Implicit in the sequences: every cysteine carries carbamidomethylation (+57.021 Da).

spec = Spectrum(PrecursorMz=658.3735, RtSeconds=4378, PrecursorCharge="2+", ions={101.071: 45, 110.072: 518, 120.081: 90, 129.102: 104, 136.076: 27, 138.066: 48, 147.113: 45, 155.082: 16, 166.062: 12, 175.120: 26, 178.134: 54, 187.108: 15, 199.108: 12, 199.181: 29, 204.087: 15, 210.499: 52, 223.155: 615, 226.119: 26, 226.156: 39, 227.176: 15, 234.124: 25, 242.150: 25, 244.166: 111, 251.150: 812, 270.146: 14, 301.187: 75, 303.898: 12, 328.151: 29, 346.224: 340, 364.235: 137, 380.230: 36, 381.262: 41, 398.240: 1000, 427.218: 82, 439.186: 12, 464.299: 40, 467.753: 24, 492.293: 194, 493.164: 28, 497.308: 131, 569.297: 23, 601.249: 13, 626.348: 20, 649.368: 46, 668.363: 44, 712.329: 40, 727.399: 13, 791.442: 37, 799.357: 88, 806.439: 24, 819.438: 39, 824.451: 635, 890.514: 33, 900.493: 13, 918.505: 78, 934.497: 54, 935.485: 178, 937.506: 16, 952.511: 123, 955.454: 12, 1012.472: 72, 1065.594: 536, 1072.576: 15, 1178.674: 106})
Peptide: HLLQPTEVPGPK (99%)
Modified residues: none; Formula: C60H98N16O17; Theoretical neutral mass: 1314.7296 Da; Precursor error: +2.2 ppm; Bond coverage: 11 of 11; Source protein: Cysteine-rich tail protein 1 (CYSRT1, A8MQ03); Protein positions: 56-67; Protein's organism: Homo sapiens; Precursor neutral mass: 1314.732 Da
Ions assigned: 101.071 is immonium Q; 110.072 is immonium H; 129.102 is y1-H2O; 147.113 is y1; 155.082 is internal PG; 199.108 is internal PT; 199.181 is internal LL-CO; 223.155 is a2; 226.119 is internal QP; 226.156 is y2-H2O; 227.176 is internal LL; 242.150 is internal LQ; 244.166 is y2; 251.150 is b2; 301.187 is y3; 328.151 is internal PTE; 346.224 is b3-H2O; 364.235 is b3; 380.230 is y4-H2O; 398.240 is y4; 427.218 is internal PTEV; 464.299 is a4; 467.753 is y9-H2O++; 492.293 is b4; 497.308 is y5; 626.348 is y6; 649.368 is p-H2O++; 727.399 is y7; 791.442 is a7; 806.439 is y8-H2O; 819.438 is b7; 824.451 is y8; 890.514 is a8; 900.493 is b8-H2O; 918.505 is b8; 934.497 is y9-H2O; 935.485 is y9-NH3; 952.511 is y9; 1065.594 is y10; 1072.576 is b10; 1178.674 is y11

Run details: This sample is of Homo sapiens origin. The sample: material: stimulated saliva; extract: LysC and trypsin digest; method: nano-LC C18 reversed phase, Q Exactive HF, top12 DDA HCD. The data were collected using HCD fragmentation.